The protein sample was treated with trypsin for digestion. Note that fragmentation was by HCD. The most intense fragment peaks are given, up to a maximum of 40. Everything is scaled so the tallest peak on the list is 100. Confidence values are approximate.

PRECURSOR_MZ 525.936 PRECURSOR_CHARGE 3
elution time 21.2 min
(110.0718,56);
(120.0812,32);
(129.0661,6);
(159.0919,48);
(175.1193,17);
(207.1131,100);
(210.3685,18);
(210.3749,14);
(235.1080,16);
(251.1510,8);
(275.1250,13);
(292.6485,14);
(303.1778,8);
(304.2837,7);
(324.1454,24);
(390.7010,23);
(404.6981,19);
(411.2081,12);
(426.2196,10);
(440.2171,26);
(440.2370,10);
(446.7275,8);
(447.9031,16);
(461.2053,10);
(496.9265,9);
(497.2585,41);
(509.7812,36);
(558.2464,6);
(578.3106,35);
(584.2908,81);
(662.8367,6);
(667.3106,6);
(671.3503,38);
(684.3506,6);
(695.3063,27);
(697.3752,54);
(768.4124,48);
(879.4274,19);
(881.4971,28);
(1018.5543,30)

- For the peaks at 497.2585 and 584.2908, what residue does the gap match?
  They sit 87.0323 apart, and that matches serine (S) (residue mass 87.0320).

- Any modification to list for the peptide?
  No.

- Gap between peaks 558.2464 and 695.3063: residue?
  gap=137.0599; residue=histidine (H); residue mass=137.0589

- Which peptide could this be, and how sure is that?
  SFWHHLALSGHQR
Estimated confidence: 99%

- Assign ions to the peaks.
  110.0718 imm(H), 120.0812 imm(F), 159.0919 imm(W), 175.1193 y1, 207.1131 a2, 235.1080 b2, 251.1510 int(HL), 275.1250 int(HH), 292.6485 y5^2, 303.1778 y2, 324.1454 int(WH), 404.6981 b6^2, 440.2171 b7^2, 440.2370 y3, 447.9031 y11^3, 461.2053 int(WHH), 496.9265 y12^3, 497.2585 y4, 509.7812 y9^2, 558.2464 b4, 578.3106 y10^2, 584.2908 y5, 662.8367 y11-NH3^2, 667.3106 a5, 671.3503 y11^2, 695.3063 b5, 697.3752 y6, 768.4124 y7, 879.4274 b7, 881.4971 y8, 1018.5543 y9